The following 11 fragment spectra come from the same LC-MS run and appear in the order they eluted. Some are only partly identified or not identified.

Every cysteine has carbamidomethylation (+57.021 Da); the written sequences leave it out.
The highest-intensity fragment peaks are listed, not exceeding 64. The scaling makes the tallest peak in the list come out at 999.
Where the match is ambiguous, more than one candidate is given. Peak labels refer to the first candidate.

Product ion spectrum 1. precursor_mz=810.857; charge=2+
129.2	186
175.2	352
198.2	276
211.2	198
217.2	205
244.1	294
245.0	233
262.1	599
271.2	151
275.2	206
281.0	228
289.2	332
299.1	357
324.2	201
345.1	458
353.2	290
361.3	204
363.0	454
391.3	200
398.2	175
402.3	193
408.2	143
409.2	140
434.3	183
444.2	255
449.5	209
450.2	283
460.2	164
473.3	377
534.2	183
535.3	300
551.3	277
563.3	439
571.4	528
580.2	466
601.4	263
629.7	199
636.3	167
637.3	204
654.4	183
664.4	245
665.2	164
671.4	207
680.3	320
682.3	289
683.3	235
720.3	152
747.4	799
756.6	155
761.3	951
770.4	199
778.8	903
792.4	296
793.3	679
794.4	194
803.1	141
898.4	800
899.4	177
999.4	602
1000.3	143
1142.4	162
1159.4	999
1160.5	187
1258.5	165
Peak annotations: y1 at 175.2 | y2 at 289.2 | y3 at 402.3 | y4 at 473.3 | y5 at 601.4 | y6 at 761.3 | y7 at 898.4 | y8 at 999.4 | y9 at 1159.4 | y9 2+ at 580.2 | y10 at 1258.5 | y11 2+ at 680.3 | b2 at 262.1 | b3 at 363.0 | y2-H2O at 271.2 | b2-H2O at 244.1 | b3-H2O at 345.1 | b4-H2O at 444.2 | y7 iso1 at 899.4 | y8 iso1 at 1000.3 | y9 iso1 at 1160.5
Leading candidate: M[+15.9949]NTVCTHCQAINR, very strong, 99%
Modifications: oxidation on M1

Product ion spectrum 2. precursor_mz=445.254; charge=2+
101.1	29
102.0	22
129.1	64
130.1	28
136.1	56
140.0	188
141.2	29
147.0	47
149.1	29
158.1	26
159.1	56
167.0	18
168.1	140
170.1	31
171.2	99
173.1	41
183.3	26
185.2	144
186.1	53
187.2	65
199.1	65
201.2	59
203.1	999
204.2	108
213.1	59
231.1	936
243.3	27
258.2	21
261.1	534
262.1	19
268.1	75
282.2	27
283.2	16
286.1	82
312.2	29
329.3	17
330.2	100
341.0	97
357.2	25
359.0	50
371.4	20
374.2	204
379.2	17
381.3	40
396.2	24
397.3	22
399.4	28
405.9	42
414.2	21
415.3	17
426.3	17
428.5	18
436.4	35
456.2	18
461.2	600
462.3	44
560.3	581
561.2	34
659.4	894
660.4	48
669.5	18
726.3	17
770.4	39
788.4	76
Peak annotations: y1 at 147.0 | y3 at 261.1 | y4 at 374.2 | y5 at 461.2 | y6 at 560.3 | y7 at 659.4 | y8 at 788.4 | b2 at 231.1 | b3 at 330.2 | y1-H2O at 129.1 | y2-NH3 at 187.2 | y4-NH3 at 357.2 | y8-H2O at 770.4 | b2-H2O at 213.1 | b3-H2O at 312.2 | a2 at 203.1 | y5 iso1 at 462.3 | y6 iso1 at 561.2 | y7 iso1 at 660.4
Leading candidate: TEVVSIGGK, very strong, 99%
Modifications: none

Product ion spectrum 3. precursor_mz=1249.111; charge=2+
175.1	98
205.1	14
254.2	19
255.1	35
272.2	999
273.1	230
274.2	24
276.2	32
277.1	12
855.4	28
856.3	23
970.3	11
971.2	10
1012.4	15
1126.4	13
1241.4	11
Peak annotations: y1 at 175.1 | y2 at 272.2 | y9 at 1126.4 | b2 at 205.1 | b3 at 276.2 | y2-H2O at 254.2 | y2-NH3 at 255.1
Leading candidate: GFAVTPPELTKDDERYPGHDPR, strong, 90%
Modifications: none

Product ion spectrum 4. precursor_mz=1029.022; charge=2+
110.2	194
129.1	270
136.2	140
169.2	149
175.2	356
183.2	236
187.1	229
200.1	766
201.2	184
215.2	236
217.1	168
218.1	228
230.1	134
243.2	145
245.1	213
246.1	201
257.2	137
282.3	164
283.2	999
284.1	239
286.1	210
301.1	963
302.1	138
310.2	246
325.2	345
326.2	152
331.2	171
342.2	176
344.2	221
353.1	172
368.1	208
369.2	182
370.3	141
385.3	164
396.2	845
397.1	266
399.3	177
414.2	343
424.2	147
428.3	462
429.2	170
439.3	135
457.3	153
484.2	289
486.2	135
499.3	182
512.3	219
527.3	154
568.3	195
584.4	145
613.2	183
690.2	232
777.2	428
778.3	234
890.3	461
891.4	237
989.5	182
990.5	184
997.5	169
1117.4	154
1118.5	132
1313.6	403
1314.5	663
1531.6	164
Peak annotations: y1 at 175.2 | y2 at 246.1 | y6 at 690.2 | y7 at 777.2 | y8 at 890.3 | y9 at 989.5 | y10 at 1117.4 | y12 at 1313.6 | b2 at 200.1 | b3 at 301.1 | b4 at 414.2 | b5 at 527.3 | b6 at 584.4 | b2-NH3 at 183.2 | b3-H2O at 283.2 | b4-H2O at 396.2 | a5 at 499.3 | y4-H2O or y9-H2O 2+ at 486.2 | y7 iso1 at 778.3 | y8 iso1 at 891.4 | y10 iso1 at 1118.5
Leading candidate: AQTILGCPVQVISGEEEAR, very strong, 99%
Modifications: only the fixed ones

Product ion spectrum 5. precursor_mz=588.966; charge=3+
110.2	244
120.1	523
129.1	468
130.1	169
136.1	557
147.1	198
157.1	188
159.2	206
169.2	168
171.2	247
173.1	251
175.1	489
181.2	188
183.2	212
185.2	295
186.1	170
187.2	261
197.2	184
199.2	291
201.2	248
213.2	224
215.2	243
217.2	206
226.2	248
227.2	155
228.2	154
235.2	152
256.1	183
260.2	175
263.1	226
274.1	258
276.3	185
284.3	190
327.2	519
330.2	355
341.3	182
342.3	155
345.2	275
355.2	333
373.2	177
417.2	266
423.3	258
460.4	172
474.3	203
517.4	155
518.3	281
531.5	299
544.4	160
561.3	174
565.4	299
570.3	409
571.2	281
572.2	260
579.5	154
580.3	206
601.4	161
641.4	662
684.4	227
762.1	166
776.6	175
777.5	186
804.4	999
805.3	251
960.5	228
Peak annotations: y1 at 175.1 | y3 at 345.2 | y4 at 474.3 | y11 2+ at 684.4 | b2 at 173.1 | y1-H2O at 157.1 | y3-H2O at 327.2 | imm F at 120.1 | imm W at 159.2
Leading candidate: ATPQWFVSMDKEGLR, weak, 60%

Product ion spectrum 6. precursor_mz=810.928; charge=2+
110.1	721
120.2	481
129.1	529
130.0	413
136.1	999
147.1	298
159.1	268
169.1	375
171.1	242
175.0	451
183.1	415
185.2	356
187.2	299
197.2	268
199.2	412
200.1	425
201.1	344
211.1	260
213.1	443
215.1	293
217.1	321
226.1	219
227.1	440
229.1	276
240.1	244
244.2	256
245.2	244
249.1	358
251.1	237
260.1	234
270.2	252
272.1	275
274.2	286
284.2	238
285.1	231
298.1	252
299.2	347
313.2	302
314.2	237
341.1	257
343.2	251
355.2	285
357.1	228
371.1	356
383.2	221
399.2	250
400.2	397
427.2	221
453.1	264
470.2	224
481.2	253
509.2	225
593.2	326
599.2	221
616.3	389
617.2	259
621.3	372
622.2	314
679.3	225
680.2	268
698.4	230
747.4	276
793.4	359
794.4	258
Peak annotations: y1 at 147.1 | y2 at 260.1 | y6 at 616.3 | b2 at 272.1 | b3 at 371.1 | b5 at 621.3 | y1-H2O at 129.1 | y6-NH3 at 599.2 | a2 at 244.2 | a3 at 343.2 | imm H at 110.1
Leading candidate: [-17.0265]-QCVLHISLAPDGSLK, moderate, 65%

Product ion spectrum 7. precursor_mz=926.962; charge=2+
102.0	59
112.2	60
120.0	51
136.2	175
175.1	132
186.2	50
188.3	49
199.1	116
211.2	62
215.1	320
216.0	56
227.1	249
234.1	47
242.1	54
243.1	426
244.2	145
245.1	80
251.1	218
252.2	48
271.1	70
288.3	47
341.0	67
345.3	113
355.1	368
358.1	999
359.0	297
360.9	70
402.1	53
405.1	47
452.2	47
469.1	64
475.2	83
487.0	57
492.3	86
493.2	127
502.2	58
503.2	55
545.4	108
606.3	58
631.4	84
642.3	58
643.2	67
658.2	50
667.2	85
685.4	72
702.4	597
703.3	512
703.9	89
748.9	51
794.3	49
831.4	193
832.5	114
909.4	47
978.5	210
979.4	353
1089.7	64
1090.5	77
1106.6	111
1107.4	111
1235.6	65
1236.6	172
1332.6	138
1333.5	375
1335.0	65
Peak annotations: y1 at 175.1 | y2 at 288.3 | y3 at 345.3 | y4 at 492.3 | y6 at 702.4 | y7 at 831.4 | y8 at 978.5 | y9 at 1106.6 | y10 at 1235.6 | y11 at 1332.6 | y11 2+ at 667.2 | b2 at 243.1 | b3 at 358.1 | y2-NH3 at 271.1 | y4-NH3 at 475.2 | y6-NH3 at 685.4 | a2 at 215.1 | a4 at 493.2 | a11 at 1333.5 | imm F at 120.0 | b3 iso1 at 359.0 | y7 iso1 at 832.5
Leading candidate: LEDYPEQFEPLFGLR, very strong, 99%
Modifications: none

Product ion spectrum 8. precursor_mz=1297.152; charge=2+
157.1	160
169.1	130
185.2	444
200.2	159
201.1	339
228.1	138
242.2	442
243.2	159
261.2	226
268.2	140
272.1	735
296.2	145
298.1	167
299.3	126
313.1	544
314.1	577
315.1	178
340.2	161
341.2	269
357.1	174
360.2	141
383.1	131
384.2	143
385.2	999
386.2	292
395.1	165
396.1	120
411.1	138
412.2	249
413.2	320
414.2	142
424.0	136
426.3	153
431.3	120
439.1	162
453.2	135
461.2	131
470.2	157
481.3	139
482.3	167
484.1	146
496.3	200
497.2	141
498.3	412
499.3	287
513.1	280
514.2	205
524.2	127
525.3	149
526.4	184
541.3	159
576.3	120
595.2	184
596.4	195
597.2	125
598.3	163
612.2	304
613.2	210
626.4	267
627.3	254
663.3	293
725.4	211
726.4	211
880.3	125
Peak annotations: y2 at 261.2 | y3 at 360.2 | y4 at 461.2 | y5 at 576.3 | y6 at 663.3 | b2 at 185.2 | b3 at 314.1 | b4 at 385.2 | b5 at 498.3 | b6 at 626.4 | b7 at 725.4 | b3-H2O at 296.2 | a2 at 157.1 | a4 at 357.1 | a5 at 470.2 | a6 at 598.3 | b4 iso1 at 386.2
Leading candidate: IAEALQVPVSELFSTETDSDTVNK, strong, 90%
Modifications: none

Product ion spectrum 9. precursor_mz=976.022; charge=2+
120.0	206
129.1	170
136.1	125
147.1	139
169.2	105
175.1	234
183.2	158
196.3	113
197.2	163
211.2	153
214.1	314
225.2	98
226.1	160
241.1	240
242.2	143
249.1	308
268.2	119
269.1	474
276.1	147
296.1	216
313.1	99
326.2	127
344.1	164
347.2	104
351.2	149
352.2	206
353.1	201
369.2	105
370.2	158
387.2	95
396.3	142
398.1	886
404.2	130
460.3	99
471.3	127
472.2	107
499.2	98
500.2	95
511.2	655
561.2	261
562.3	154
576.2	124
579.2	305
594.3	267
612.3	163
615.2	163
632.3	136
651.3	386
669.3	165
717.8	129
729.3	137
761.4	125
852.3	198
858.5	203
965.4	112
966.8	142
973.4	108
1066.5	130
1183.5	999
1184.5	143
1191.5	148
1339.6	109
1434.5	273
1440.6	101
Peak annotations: y1 at 147.1 | y3 at 347.2 | y4 at 460.3 | y7 at 761.4 | y13 at 1440.6 | y15 2+ at 852.3 | b2 at 249.1 | b3 at 396.3 | b4 at 511.2 | y1-H2O at 129.1 | imm F at 120.0
Leading candidate: [-17.0265]-QHFDPQQVQVSTLLSIK, strong, 90%
Modifications: cyclisation to pyroglutamate on the N-terminus

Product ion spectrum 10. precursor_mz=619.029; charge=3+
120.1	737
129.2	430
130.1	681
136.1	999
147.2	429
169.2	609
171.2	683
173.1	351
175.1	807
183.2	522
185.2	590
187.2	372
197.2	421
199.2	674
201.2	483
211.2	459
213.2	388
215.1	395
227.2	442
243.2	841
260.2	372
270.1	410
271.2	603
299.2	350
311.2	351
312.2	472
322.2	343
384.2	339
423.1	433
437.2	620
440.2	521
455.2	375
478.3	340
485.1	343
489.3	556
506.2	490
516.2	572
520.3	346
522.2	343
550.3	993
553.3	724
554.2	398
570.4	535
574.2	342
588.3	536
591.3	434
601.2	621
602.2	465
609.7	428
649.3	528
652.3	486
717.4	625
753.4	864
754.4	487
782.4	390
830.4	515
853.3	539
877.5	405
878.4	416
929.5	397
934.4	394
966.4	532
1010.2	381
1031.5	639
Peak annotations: y1 at 175.1 | y3 at 437.2 | y4 at 550.3 | y5 at 649.3 | y7 at 877.5 | y8 at 934.4 | y9 at 1031.5 | y9 2+ at 516.2 | y16 2+ at 878.4 | b2 at 199.2 | b3 at 312.2 | a2 at 171.2 | imm F at 120.1
Leading candidate: VVLNALLTPGDLVLFDR, very strong, 98%
Modifications: none

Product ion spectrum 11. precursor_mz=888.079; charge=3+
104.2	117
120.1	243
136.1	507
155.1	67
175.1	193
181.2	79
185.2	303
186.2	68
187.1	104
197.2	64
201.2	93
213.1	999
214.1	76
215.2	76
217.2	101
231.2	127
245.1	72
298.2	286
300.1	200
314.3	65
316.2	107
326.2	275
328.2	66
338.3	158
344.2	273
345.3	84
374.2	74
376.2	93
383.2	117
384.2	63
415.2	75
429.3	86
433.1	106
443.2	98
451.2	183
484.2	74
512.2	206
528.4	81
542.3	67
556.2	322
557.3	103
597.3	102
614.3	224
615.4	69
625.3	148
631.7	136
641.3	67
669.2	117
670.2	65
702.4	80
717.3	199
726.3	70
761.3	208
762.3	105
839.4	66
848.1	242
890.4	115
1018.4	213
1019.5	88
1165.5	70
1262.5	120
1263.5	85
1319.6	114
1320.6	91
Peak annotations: y1 at 175.1 | y2 at 338.3 | y3 at 451.2 | y4 at 614.3 | y5 at 761.3 | y7 at 1018.4 | y8 at 1165.5 | y9 at 1262.5 | y10 at 1319.6 | y13 2+ at 848.1 | b2 at 213.1 | b3 at 344.2 | b5 at 556.2 | b6 at 669.2 | b7 at 726.3 | y3-H2O at 433.1 | y4-NH3 at 597.3 | a2 at 185.2 | a3 at 316.2 | a6 at 641.3 | imm F at 120.1 | imm Y at 136.1 | b5 iso1 at 557.3 | y4 iso1 at 615.4 | b6 iso1 at 670.2 | y5 iso1 at 762.3 | y7 iso1 at 1019.5 | y9 iso1 at 1263.5 | y10 iso1 at 1320.6
Leading candidate: [-17.0265]-QTMPDIGELPDYGPFEQFYLYR, very strong, 98%
Modifications: cyclisation to pyroglutamate on the N-terminus | Taxon: Salmonella phage

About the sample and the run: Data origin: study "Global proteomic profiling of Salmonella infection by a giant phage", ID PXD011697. Sample organism: Salmonella phage SPN3US. The peptides result from digestion with trypsin. What were the spectra measured on? Orbitrap Fusion Lumos. Fragment tolerance: 0.5 m/z.